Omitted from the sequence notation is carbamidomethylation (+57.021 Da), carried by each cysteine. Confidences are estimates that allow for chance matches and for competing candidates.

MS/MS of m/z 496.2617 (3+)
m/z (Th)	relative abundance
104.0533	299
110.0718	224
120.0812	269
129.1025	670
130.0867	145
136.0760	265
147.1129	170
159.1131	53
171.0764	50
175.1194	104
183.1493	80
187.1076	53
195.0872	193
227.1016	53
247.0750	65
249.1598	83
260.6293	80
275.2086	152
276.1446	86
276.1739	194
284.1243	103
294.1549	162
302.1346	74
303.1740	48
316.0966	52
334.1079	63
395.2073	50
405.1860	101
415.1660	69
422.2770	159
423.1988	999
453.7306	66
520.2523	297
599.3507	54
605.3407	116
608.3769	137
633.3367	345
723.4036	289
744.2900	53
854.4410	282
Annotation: 147.1129 -> y1, 275.2086 -> y2, 422.2770 -> y3, 608.3769 -> y5, 723.4036 -> y6, 854.4410 -> y7, 195.0872 -> b2, 294.1549 -> b3, 423.1988 -> b4, 520.2523 -> b5, 260.6293 -> b5++, 633.3367 -> b6, 129.1025 -> y1-H2O, 130.0867 -> y1-NH3, 276.1446 -> b3-H2O, 405.1860 -> b4-H2O, 605.3407 -> a6, 159.1131 -> internal SV-CO, 187.1076 -> internal SV, 227.1016 -> internal EP, 247.0750 -> internal MD, 284.1243 -> internal DSV-H2O, 302.1346 -> internal DSV, 316.0966 -> internal MDS-H2O, 334.1079 -> internal MDS, 104.0533 -> imm. M, 110.0718 -> imm. H, 120.0812 -> imm. F
Top candidate: HGVEPIMDSVFKK
Est. probability: 99%
Next best: none found
PTMs: none; Elemental formula: C67H107N17O19S; Calculated mass: 1485.7650 Da; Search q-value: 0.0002; Observed mass: 1485.763 Da

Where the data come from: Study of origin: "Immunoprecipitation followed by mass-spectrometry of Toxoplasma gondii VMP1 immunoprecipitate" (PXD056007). Sample from Toxoplasma gondii RH. The sample: strain: RH TIR1; material: tachyzoites grown in human foreskin fibroblasts; genotype: parental (RHTIR1); treatment: no auxin (IAA); time: 48 h post-infection; extract: anti-HA immunoprecipitate. Cleavage enzyme: trypsin. The measurements used Q Exactive HF as the mass spectrometer and HCD for fragmentation.